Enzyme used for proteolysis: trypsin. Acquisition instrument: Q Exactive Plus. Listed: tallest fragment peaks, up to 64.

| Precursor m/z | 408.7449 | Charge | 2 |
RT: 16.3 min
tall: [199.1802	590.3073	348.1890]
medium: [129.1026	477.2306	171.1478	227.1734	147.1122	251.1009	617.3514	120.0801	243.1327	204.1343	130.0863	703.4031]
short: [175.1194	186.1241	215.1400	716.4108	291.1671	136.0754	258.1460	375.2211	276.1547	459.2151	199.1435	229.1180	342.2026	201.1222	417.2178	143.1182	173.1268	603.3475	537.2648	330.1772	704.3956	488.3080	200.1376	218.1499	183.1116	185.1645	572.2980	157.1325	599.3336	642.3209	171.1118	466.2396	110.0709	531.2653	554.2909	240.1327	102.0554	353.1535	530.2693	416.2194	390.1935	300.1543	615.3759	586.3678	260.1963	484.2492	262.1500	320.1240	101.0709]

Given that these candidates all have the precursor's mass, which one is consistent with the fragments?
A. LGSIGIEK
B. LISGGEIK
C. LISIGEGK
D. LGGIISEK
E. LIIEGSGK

Answer: E, LIIEGSGK. Matching the b and y ions to the spectrum gives 5 for A, 5 for B, 6 for C, 4 for D and 8 for E.

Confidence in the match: 99%
What each peak is:
  147.1122 y1
  204.1343 y2
  291.1671 y3
  348.1890 y4
  477.2306 y5
  590.3073 y6
  703.4031 y7
  227.1734 b2
  129.1026 y1-H2O
  130.0863 y1-NH3
  186.1241 y2-H2O
  330.1772 y4-H2O
  459.2151 y5-H2O
  572.2980 y6-H2O
  199.1802 a2
  215.1400 IE-CO internal
  243.1327 IE internal
  300.1543 IEG internal
  102.0554 imm(E)